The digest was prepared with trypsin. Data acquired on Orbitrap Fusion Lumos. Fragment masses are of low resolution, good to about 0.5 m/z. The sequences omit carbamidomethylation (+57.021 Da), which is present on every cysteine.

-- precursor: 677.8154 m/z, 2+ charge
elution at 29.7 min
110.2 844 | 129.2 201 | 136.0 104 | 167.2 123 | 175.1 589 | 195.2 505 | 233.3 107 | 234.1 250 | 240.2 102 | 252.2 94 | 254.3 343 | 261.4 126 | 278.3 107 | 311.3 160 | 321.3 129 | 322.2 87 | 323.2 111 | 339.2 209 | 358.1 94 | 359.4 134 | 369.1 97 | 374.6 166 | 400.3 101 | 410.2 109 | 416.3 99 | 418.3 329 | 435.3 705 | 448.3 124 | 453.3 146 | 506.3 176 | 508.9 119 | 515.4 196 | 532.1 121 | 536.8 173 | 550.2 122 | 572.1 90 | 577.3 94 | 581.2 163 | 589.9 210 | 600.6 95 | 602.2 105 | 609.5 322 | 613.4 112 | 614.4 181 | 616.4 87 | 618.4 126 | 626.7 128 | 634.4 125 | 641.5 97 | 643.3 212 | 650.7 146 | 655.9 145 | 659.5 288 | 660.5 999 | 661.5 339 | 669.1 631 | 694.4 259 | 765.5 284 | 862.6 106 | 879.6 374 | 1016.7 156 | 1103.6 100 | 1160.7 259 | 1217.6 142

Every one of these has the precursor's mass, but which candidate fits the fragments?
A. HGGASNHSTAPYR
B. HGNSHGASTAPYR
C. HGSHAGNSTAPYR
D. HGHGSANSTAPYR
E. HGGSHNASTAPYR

E - HGGSHNASTAPYR.

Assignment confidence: 0.99
Fragment ions: 136.0 (imm Y); 167.2 (a2); 175.1 (y1); 195.2 (b2); 234.1 (b3-H2O); 252.2 (b3); 311.3 (a4); 321.3 (b4-H2O or y2-NH3); 339.2 (b4); 418.3 (y3-NH3); 435.3 (y3); 448.3 (a5); 506.3 (y4); 508.9 (y9(2+)); 609.5 (y12(2+)); 643.3 (b7-H2O); 669.1 (precursor-H2O(2+)); 694.4 (y6); 765.5 (y7); 862.6 (y8-NH3); 879.6 (y8); 1016.7 (y9); 1103.6 (y10); 1160.7 (y11); 1217.6 (y12)